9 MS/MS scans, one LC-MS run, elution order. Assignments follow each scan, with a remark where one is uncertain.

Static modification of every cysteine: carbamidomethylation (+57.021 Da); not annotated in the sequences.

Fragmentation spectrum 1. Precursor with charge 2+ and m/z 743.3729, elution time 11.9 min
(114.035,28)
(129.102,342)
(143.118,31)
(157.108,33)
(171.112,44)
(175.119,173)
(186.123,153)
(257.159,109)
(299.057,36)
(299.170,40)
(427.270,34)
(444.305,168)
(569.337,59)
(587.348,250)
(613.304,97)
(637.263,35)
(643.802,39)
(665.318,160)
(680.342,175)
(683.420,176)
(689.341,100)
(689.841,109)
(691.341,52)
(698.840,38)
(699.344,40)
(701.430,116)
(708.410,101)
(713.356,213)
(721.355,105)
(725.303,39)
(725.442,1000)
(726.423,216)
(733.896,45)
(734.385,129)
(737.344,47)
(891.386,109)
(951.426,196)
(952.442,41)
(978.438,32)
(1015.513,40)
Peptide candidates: unassigned

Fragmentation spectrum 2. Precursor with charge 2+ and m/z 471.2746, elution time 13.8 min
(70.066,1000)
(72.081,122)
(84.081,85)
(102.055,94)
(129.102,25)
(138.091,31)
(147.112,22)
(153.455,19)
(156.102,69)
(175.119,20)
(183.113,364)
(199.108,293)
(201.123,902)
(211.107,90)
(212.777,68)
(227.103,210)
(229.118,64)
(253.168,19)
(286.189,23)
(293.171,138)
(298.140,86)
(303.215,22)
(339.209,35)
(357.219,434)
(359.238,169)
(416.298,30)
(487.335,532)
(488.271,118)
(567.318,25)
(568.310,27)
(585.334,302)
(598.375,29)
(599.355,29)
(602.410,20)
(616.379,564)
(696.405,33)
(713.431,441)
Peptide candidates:
#1 EVPEAIRK | high, 95%
Precursor error: +0.5 ppm; Matched intensity: 78%
Fragment annotation:
imm. P: 70.066
imm. V: 72.081
imm. K-NH3: 84.081
a1: 102.055
y1-H2O: 129.102
y1: 147.112
int PE-CO: 199.108
a2: 201.123
b2-H2O: 211.107
int PE: 227.103
b2: 229.118
y2-NH3: 286.189
int PEA: 298.140
y2: 303.215
y6(2+): 357.219
y3: 416.298
y4: 487.335
y5-NH3: 599.355
y5: 616.379
y6-NH3: 696.405
y6: 713.431

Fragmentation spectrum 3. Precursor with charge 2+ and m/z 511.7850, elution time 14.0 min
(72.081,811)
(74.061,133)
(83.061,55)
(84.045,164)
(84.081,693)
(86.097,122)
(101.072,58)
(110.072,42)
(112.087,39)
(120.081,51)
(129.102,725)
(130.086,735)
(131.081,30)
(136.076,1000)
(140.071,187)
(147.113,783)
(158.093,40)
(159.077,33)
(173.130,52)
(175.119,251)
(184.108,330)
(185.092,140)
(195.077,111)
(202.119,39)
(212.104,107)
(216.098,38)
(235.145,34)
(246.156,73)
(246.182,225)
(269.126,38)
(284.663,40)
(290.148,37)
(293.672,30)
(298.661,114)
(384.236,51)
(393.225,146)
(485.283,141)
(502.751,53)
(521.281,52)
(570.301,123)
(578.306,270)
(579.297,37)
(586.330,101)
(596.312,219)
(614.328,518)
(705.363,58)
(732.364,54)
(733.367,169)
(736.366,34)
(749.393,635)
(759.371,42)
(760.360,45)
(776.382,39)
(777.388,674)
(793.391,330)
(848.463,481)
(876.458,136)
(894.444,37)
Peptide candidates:
#1 RLNETYVK | low, 60%
Fragment annotation:
imm. V: 72.081
imm. T: 74.061
imm. E-H2O: 84.045
imm. K-NH3: 84.081
imm. L/I: 86.097
imm. R-NH3: 112.087
y1-H2O: 129.102
y1-NH3: 130.086
imm. Y: 136.076
y1: 147.113
y2: 246.182
b5-H2O(2+): 298.661
b3: 384.236
a5: 586.330
b5-H2O: 596.312
b5: 614.328
a6: 749.393
b6-H2O: 759.371
b6-NH3: 760.360
b6: 777.388
a7: 848.463
b7: 876.458
Apparently also in the isolation window: QTGGTGQFAR, charge 2, m/z 511.75; its peaks: y1 175.119, y2 246.156, y3 393.225, y4 521.281, y5 578.306, y8 793.391, y9 894.444

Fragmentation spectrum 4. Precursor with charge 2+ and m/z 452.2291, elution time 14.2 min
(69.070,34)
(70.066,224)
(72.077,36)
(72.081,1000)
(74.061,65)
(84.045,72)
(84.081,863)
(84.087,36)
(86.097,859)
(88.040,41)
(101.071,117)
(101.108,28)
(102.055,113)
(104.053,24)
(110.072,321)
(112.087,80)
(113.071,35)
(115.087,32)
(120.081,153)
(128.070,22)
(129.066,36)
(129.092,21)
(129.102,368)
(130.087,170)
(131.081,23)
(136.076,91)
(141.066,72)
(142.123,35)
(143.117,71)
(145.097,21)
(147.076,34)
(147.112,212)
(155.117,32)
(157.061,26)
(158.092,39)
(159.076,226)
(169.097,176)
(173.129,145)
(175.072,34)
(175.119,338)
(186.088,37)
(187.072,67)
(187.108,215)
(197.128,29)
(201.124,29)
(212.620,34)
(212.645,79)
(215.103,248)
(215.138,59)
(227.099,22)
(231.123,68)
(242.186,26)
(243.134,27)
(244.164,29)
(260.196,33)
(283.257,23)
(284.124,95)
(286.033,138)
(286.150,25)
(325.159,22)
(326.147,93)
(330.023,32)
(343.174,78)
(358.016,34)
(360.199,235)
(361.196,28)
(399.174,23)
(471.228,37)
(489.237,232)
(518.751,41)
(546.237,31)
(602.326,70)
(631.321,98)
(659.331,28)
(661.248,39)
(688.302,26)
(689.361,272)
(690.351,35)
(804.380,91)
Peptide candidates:
#1 VDSLEGQR | high, 95%
Precursor error: -2.3 ppm; Matched intensity: 53%
Fragment annotation:
imm. V: 72.081
imm. E-H2O: 84.045
imm. L/I: 86.097
imm. D: 88.040
imm. Q: 101.071
imm. E: 102.055
imm. R-NH3: 112.087
y1-NH3: 158.092
int EG-CO: 159.076
int SL-CO: 173.129
y1: 175.119
int GQ: 186.088
int EG: 187.072
a2: 187.108
int SL: 201.124
b2: 215.103
int LE-CO: 215.138
int LE: 243.134
b3-H2O: 284.124
y2-NH3: 286.150
y3-NH3: 343.174
y3: 360.199
y4-H2O: 471.228
y4: 489.237
y5: 602.326
y6: 689.361
y7: 804.380

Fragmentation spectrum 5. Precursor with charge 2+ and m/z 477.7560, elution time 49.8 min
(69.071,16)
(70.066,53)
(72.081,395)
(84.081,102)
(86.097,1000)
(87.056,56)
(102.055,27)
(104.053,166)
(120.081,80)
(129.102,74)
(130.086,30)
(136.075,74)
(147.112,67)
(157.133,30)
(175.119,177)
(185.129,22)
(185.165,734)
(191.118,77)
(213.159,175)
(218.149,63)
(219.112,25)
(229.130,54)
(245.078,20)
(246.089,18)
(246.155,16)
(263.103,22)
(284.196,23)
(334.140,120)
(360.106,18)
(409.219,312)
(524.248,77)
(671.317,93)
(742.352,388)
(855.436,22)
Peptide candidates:
#1 VISFDFAR | low, 45%
Fragment annotation:
imm. V: 72.081
imm. L/I: 86.097
imm. F: 120.081
y1: 175.119
a2: 185.165
int FA-CO: 191.118
b2: 213.159
int FA: 219.112
y2-NH3: 229.130
y2: 246.155
int FD: 263.103
int DFA: 334.140
y6: 742.352
y7: 855.436

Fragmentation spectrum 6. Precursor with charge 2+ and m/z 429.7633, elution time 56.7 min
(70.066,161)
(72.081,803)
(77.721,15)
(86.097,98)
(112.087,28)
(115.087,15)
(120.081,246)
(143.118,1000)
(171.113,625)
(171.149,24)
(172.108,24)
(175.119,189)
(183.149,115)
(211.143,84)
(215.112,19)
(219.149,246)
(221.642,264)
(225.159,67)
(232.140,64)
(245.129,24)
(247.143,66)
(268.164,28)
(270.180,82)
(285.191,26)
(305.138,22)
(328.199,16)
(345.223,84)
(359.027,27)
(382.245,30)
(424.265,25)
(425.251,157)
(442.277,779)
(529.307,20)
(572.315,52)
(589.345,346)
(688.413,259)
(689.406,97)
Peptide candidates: unassigned

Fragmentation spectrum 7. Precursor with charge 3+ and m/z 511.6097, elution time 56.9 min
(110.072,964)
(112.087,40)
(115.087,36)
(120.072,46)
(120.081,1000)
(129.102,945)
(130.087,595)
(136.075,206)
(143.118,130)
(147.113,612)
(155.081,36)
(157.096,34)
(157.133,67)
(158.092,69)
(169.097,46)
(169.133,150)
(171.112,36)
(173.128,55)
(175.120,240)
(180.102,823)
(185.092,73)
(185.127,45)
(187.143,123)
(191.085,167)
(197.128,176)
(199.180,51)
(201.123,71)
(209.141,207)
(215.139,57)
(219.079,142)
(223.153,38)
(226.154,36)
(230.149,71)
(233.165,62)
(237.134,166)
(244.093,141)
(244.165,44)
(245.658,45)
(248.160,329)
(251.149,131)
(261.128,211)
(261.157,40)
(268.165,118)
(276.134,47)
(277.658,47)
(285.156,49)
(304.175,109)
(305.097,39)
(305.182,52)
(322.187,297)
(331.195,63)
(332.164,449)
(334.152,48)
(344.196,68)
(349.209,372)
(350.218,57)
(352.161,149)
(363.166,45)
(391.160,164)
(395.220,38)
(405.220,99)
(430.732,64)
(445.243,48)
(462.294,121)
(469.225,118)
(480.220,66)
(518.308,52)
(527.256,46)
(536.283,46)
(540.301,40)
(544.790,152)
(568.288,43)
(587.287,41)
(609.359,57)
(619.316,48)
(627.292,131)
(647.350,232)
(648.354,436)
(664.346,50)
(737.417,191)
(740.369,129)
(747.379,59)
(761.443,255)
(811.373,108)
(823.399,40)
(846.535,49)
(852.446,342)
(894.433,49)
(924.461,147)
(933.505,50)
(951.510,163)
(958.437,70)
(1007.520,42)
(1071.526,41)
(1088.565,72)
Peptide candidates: none found

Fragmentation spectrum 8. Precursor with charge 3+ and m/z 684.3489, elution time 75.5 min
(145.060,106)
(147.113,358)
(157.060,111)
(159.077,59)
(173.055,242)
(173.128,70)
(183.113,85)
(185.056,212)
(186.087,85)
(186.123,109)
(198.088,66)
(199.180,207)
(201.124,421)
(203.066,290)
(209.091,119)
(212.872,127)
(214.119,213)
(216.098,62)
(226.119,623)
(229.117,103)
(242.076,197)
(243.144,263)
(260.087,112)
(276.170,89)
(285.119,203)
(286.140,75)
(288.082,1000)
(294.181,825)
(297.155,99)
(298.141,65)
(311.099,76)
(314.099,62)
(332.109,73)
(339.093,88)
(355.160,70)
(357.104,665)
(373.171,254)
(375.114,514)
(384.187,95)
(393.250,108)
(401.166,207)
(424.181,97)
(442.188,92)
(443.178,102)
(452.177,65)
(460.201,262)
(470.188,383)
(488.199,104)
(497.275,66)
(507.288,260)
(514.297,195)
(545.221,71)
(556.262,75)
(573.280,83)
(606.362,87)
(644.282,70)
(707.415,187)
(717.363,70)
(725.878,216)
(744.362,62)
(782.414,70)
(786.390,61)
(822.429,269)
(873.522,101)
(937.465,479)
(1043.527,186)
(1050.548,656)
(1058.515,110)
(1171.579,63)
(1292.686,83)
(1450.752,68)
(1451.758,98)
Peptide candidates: unknown

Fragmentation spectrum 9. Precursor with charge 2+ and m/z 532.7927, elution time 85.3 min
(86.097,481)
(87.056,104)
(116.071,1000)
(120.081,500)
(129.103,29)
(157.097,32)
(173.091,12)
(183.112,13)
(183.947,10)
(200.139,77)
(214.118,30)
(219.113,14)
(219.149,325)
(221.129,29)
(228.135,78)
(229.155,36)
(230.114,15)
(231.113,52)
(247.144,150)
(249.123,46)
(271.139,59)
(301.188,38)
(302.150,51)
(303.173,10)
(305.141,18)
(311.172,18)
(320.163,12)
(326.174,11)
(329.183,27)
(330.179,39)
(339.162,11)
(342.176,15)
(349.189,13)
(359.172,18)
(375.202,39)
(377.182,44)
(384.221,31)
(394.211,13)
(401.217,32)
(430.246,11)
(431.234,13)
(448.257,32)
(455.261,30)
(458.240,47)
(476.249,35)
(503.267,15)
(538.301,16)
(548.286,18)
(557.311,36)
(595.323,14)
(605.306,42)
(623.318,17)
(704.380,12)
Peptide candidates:
#1 FVFTAGVNLP | low, 60%
Fragment annotation:
imm. L/I: 86.097
imm. N: 87.056
y1: 116.071
imm. F: 120.081
int GV-CO: 129.103
int GV: 157.097
int TA: 173.091
int NL-CO: 200.139
int VN: 214.118
a2: 219.149
int FT-CO: 221.129
int NL: 228.135
y2: 229.155
int TAG: 230.114
int FT-H2O: 231.113
b2: 247.144
int FT: 249.123
int GVN: 271.139
int FTA-H2O: 302.150
int FTA: 320.163
y3-NH3: 326.174
int TAGV: 329.183
int AGVN: 342.176
int FTAG: 377.182
int GVNL: 384.221
b3: 394.211
b5-H2O: 548.286
a6: 595.323
b6-H2O: 605.306
b6: 623.318
b7-H2O: 704.380

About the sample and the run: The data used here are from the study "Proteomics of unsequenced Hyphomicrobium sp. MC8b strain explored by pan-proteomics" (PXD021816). Material from Hyphomicrobium sp. MC8b was analysed. Conditions of this sample: strain: MC8b; material: cells; medium: mineral minimal medium; time: exponential phase; genome: PRJEB40967. Digested with trypsin. Acquisition instrument: Q Exactive HF.